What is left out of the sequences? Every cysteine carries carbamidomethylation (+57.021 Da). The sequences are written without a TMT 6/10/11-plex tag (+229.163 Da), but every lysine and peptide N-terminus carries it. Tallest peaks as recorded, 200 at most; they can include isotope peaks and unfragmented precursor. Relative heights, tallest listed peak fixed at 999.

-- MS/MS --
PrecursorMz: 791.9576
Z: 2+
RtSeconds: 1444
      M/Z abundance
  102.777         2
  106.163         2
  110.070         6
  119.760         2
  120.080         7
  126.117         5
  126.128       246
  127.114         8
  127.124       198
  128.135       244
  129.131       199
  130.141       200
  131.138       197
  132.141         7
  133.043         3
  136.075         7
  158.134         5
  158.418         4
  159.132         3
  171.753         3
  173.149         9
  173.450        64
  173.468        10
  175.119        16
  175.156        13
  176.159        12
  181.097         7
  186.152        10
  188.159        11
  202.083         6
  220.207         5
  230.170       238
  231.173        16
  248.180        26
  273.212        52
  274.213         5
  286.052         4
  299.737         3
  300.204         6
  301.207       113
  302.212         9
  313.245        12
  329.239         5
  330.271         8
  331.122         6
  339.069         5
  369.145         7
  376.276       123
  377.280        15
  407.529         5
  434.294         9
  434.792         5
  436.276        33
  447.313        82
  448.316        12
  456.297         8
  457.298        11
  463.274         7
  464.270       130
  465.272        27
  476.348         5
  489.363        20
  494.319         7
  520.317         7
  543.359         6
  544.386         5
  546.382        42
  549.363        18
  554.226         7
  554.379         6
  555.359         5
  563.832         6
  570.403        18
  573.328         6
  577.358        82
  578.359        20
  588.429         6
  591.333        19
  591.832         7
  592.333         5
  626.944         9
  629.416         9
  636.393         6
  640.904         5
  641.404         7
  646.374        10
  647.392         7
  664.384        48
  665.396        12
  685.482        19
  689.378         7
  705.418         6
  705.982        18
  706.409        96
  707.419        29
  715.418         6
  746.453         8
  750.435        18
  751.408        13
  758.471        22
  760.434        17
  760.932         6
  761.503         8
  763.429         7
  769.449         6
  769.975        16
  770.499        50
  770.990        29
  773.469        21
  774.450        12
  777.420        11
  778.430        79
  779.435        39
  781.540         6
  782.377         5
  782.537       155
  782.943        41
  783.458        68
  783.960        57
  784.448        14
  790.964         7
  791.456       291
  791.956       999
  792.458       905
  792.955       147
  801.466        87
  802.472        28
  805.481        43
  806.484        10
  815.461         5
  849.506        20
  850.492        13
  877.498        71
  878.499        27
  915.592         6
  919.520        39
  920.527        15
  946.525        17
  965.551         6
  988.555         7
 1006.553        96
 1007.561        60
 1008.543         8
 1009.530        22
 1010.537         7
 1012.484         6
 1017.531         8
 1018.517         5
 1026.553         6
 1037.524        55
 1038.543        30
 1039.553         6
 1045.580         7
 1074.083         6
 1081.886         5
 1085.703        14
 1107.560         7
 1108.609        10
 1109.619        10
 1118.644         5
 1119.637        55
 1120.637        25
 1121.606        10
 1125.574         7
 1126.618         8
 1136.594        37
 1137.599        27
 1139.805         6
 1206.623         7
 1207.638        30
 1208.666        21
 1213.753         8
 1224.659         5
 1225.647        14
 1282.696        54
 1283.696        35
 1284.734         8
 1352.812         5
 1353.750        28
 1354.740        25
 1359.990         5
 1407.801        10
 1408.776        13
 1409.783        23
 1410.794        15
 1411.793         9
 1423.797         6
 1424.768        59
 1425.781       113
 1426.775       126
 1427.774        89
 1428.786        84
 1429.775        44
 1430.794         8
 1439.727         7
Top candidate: AYLSNVCVAK (very strong)
Modifications: only the fixed ones; Calculated mass: 1581.8954 Da; Precursor neutral mass: 1581.901 Da; Order not fixed by the main ion series: none
What each peak is:
tag reporter	126.117
tag reporter	126.128
tag reporter	127.124
tag reporter	128.135
tag reporter	129.131
tag reporter	130.141
tag reporter	131.138
tag reporter isotope	132.141
imm(C(cam))	133.043
imm(Y)	136.075
internal SN	202.083
whole tag	230.170
whole tag isotope	231.173
a1	273.212
a1 isotope	274.213
b1	301.207
b1 isotope	302.212
y1	376.276
y1 isotope	377.280
a2	436.276
y2	447.313
y2 isotope	448.316
b2	464.270
b2 isotope	465.272
y3	546.382
a3	549.363
b3	577.358
b3 isotope	578.359
a4	636.393
b4-18	646.374
b4	664.384
y4-17	689.378
y4	706.409
a5	750.435
b5	778.430
b5 isotope	779.435
parent-18^2	782.943
parent^2	791.956
parent^2 isotope	792.458
parent^2 2nd isotope	792.955
y5	805.481
y5 isotope	806.484
a6	849.506
b6	877.498
b6 isotope	878.499
y6	919.520
y6 isotope	920.527
y7-18	988.555
y7	1006.553
y7 isotope	1007.561
a7	1009.530
a7 isotope	1010.537
b7	1037.524
y8	1119.637
y8 isotope	1120.637
b8	1136.594
b8 isotope	1137.599
b9	1207.638
y9	1282.696
y9 isotope	1283.696

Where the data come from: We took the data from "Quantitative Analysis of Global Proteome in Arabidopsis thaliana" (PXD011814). The sample originates from Arabidopsis thaliana. Sample details: material: seedling. The protease here was trypsin. Spectra were acquired by HCD fragmentation; the instrument was Q Exactive.